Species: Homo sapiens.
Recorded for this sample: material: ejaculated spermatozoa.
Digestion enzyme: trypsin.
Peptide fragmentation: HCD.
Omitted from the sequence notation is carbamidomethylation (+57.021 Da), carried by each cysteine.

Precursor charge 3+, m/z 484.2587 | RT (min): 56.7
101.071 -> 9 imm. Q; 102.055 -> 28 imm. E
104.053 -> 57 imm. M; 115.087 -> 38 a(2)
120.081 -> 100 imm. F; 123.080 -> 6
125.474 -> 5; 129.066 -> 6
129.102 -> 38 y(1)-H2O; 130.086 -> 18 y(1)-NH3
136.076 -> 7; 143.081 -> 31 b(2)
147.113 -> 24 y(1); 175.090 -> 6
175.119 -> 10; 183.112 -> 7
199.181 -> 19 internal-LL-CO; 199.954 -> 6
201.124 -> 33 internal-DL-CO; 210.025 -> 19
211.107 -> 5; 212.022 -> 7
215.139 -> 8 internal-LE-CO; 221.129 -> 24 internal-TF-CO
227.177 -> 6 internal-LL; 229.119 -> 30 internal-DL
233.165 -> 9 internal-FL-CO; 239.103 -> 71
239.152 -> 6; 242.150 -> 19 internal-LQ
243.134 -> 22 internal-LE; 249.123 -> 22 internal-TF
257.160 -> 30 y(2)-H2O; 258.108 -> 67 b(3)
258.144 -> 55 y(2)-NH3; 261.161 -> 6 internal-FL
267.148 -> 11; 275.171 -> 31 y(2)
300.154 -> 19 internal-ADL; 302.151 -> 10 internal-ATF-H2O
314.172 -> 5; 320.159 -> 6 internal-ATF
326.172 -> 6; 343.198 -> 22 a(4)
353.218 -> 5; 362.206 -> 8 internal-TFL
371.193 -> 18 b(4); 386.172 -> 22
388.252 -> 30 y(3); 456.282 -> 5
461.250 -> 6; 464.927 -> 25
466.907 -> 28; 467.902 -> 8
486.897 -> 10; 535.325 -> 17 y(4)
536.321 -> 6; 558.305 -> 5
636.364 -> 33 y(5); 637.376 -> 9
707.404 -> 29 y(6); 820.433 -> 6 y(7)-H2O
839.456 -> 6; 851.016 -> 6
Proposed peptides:
#1 AADLLEMATFLQK [almost certain]
Modified residues: none
Molecular formula: C65H107N15O20S
Theoretical neutral mass: 1449.7538 Da
Mass error: +0.4 ppm
Share of listed intensity explained: 74%
Bonds covered: 9 of 12
Species: Homo sapiens
Observed mass: 1449.754 Da